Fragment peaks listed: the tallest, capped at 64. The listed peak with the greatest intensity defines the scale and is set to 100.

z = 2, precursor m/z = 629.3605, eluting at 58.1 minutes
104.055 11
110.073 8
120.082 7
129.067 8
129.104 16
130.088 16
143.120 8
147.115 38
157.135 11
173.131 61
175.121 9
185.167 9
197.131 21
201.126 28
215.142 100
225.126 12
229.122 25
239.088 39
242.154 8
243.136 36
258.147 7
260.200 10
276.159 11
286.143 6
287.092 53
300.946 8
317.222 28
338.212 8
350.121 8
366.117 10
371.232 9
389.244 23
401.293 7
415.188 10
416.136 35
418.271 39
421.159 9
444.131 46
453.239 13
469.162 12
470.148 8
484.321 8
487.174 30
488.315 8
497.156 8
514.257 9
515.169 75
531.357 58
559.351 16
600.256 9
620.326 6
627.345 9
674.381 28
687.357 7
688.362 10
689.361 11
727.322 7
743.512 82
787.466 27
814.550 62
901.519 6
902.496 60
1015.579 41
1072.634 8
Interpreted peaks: y_1 +K = 147.12, y_2 +E = 276.16, y_3 +L = 389.24, y_4 +V = 488.32, y_5 +A = 559.35, y_6 +D = 674.38, y_7 +L = 787.47, y_8 +D = 902.50, y_9 +I = 1015.58, b_2 +EI = 243.14, y_1-18 = 129.10, y_1-17 = 130.09, y_2-18 = 258.15, y_3-18 = 371.23, b_2-18 = 225.13, b_3-18 = 338.21, b_4-18 = 453.24, a_2 = 215.14, int(DAV) = 286.14, int(DLDA) = 415.19
Leading candidate: EIIDLDAVLEK, confident
Mods: none | Molecular formula: C56H96N12O20 | Theoretical neutral mass: 1256.6864 Da | Precursor mass error: +15.9 ppm | Share of listed intensity explained: 34% | Measured neutral mass: 1256.706 Da | Order not fixed by the main ion series: E1-I2

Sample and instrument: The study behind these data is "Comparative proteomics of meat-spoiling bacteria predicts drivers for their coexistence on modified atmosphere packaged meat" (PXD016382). The sample: material: bacterial cells; medium: meat simulation medium; time: exponential growth phase. Digestion enzyme: trypsin. Fragmentation: HCD; instrument: Q Exactive HF-X.